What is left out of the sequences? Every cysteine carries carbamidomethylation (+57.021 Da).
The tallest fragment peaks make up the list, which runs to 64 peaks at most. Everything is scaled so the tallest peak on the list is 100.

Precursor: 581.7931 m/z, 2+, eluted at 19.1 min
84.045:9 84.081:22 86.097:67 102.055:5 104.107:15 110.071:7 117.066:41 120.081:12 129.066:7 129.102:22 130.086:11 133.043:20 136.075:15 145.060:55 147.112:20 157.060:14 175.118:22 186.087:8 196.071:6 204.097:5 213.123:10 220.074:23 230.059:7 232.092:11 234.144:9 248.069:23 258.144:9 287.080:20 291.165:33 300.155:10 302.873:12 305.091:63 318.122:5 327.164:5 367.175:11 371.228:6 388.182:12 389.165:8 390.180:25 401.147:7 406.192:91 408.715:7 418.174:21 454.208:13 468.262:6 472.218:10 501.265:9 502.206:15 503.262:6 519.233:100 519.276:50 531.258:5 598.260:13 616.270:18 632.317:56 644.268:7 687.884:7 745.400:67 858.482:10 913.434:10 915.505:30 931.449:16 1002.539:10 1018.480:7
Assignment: CKQ(deam)LLQDEK
P(correct): 0.40
Precursor neutral mass: 1161.572 Da
Annotation:
519.233  y4
86.097  imm L/I
745.400  y6
632.317  y5
390.180  a3
129.102  y1-H2O
84.081  imm K-NH3
418.174  b3
147.112  y1
133.043  a1
502.206  y4-NH3
130.086  y1-NH3
1002.539  y8
258.144  y2-H2O
84.045  imm E-H2O
401.147  b3-NH3
371.228  internal-KQ(deam)L
503.262  a4
531.258  b4
102.055  imm E

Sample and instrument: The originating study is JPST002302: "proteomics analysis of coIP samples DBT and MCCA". Taxonomy: Mus musculus. Recorded for this sample: treatment: anti-MCCA antibody pull-down. The peptides result from digestion with trypsin. Mass spectrometer: Q Exactive. Fragmentation method: HCD.